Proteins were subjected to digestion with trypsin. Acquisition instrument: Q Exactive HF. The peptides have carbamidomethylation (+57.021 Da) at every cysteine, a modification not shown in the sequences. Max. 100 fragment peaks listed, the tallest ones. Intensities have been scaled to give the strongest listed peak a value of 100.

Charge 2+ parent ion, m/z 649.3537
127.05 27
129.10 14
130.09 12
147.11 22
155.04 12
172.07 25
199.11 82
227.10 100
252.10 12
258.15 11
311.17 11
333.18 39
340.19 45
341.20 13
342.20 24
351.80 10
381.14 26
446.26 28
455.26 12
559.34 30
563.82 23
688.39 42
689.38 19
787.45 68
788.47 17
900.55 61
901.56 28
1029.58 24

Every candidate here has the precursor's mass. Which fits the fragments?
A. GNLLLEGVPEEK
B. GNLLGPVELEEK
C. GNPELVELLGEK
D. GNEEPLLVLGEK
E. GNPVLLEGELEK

GNPELVELLGEK, listed as C. Compare the matched b and y ions: 3 for A, 4 for B, 10 for C, 5 for D and 4 for E.

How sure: 99%
Ions assigned:
147.11: y1
333.18: y3
446.26: y4
559.34: y5
688.39: y6
787.45: y7
900.55: y8
1029.58: y9
563.82: y10++
172.07: b2
129.10: y1-H2O
130.09: y1-NH3
258.15: y2-H2O
155.04: b2-NH3
252.10: b3-NH3
381.14: b4-NH3
199.11: int PE-CO
227.10: int PE
340.19: int PEL
342.20: int ELV